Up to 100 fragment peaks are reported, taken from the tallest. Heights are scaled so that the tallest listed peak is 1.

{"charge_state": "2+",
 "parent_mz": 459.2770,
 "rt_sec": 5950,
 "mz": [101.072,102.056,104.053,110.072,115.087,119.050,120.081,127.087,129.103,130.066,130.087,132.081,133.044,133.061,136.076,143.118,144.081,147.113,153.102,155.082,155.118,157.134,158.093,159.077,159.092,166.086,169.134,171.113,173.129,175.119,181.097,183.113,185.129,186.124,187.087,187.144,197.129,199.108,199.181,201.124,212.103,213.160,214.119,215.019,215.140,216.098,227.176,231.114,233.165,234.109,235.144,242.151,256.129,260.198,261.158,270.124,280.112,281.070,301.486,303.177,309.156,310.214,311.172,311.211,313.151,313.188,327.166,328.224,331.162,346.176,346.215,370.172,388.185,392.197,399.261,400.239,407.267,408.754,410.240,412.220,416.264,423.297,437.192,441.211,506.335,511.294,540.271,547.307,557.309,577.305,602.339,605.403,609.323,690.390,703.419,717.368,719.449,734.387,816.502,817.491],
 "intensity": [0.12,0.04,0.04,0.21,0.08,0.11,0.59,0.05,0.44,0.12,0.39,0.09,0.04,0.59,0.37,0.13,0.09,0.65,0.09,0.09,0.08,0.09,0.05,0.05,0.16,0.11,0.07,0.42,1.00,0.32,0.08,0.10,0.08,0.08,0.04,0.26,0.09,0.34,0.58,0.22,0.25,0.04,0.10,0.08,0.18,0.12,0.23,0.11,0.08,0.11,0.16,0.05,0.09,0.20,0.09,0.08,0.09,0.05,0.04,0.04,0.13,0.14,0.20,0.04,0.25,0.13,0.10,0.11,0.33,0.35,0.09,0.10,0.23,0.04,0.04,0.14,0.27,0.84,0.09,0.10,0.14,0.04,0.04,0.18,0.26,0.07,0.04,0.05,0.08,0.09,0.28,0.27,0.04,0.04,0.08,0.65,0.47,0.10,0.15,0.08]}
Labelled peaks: 147.113 -> y1 +K, 260.198 -> y2 +I, 407.267 -> y3 +F, 506.335 -> y4 +V, 605.403 -> y5 +V, 719.449 -> y6 +N, 816.502 -> y7 +P, 408.754 -> y7^2, 199.108 -> b2 +TP, 313.151 -> b3 +N, 412.220 -> b4 +V, 511.294 -> b5 +V, 129.103 -> y1-H2O, 130.087 -> y1-NH3, 400.239 -> y7-NH3^2, 181.097 -> b2-H2O, 171.113 -> a2, 311.172 -> int PNV, 313.188 -> int NVV, 346.215 -> int VVF, 410.240 -> int PNVV, 557.309 -> int PNVVF, 120.081 -> Imm-F
Top candidate: TPNVVFIK
Match probability: 99%
Alternatives: none close
Precursor error: +1.4 ppm | Explained intensity: 37% | Cleavages seen: 7 of 7 | Precursor neutral mass: 916.539 Da | Termini: one end was not made by the enzyme | Stretches of unproven order: none

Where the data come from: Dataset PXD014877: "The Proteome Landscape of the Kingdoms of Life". The sample: organism: Gallus gallus; fraction: high-pH fraction 7. Proteolytic enzyme: trypsin. The fragmentation method was HCD, and the measurements were made on Q Exactive.